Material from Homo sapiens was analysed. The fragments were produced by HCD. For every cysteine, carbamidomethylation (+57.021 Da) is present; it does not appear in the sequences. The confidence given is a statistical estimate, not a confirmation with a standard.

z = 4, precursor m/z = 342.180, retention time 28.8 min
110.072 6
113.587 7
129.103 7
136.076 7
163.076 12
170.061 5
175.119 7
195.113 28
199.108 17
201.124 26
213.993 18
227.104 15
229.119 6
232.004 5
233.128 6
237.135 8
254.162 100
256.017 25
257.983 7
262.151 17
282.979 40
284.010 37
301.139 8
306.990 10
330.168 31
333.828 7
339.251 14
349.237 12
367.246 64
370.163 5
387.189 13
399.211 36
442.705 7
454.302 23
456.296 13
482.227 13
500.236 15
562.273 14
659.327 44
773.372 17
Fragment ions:
y1 +R	175.119
y2 +S	262.151
y3 +H	399.211
y4 +Y	562.273
y5 +P	659.327
y5++	330.168
y6 +N	773.372
y6++	387.189
y8++ +PE	500.236
y8+++	333.828
b2 +RP	254.162
b3 +L	367.246
y7-H2O++	442.705
b2-NH3	237.135
b3-H2O	349.237
a3	339.251
internal-PE-CO	199.108
internal-PE	227.104
H immonium	110.072
Y immonium	136.076
Ranked matches: {"RPLPENPYHSR": "90%"}
Modified residues: none | Explained intensity: 60% | Protein: NADH dehydrogenase [ubiquinone] 1 alpha subcomplex subunit 8 (NDUFA8, P51970) | Taxon: Homo sapiens | Stretches of unproven order: R1-P2, P4-E5